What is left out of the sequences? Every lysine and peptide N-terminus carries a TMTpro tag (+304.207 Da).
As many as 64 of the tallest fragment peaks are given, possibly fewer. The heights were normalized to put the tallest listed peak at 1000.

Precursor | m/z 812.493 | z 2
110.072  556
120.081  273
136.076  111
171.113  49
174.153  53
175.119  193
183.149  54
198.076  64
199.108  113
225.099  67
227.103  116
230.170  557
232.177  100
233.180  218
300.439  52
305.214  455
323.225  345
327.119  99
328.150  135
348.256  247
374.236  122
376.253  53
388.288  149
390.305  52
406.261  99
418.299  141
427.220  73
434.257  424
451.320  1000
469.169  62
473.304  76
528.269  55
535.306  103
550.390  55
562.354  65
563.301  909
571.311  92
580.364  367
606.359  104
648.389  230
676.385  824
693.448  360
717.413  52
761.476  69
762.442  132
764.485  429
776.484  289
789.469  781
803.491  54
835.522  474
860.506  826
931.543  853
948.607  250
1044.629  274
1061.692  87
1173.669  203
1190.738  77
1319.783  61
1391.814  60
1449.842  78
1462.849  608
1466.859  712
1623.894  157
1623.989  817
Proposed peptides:
- Q[Deamidated]EILAALEK, probability 99%
Calculated monoisotopic mass: 1622.9740 Da
Matched intensity: 61%
Bonds covered: 8 of 8
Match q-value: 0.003
Source protein: Prosaposin (PSAP, P07602)
Residues: 430-438
Order not fixed by the main ion series: none
Identified fragments:
110.072  556 [?]
120.081  273 [?]
136.076  111 [?]
171.113  49 [?]
174.153  53 [?]
175.119  193 [?]
183.149  54 [?]
198.076  64 [?]
199.108  113 [?]
225.099  67 [?]
227.103  116 [?]
230.170  557 [?]
232.177  100 [?]
233.180  218 [?]
300.439  52 [?]
305.214  455 [whole tag]
323.225  345 [?]
327.119  99 [?]
328.150  135 [?]
348.256  247 [?]
374.236  122 [y4-NH3++]
376.253  53 [?]
388.288  149 [?]
390.305  52 [?]
406.261  99 [a1+]
418.299  141 [?]
427.220  73 [?]
434.257  424 [b1+]
451.320  1000 [y1+]
469.169  62 [?]
473.304  76 [?]
528.269  55 [?]
535.306  103 [a2+]
550.390  55 [?]
562.354  65 [y2-H2O+]
563.301  909 [b2+]
571.311  92 [?]
580.364  367 [y2+]
606.359  104 [?]
648.389  230 [a3+]
676.385  824 [b3+]
693.448  360 [y3+]
717.413  52 [?]
761.476  69 [a4+]
762.442  132 [?]
764.485  429 [y4+]
776.484  289 [?]
789.469  781 [b4+]
803.491  54 [precursor-H2O++]
835.522  474 [y5+]
860.506  826 [b5+]
931.543  853 [b6+]
948.607  250 [y6+]
1044.629  274 [b7+]
1061.692  87 [y7+]
1173.669  203 [b8+]
1190.738  77 [y8+]
1319.783  61 [?]
1391.814  60 [?]
1449.842  78 [?]
1462.849  608 [?]
1466.859  712 [?]
1623.894  157 [?]
1623.989  817 [precursor+]

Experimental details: organism=Homo sapiens. Digestion of the proteins employed trypsin. Instrument = Q Exactive HF-X. Multiply charged fragments may be listed at their singly charged m/z, since the data were charge-deconvoluted.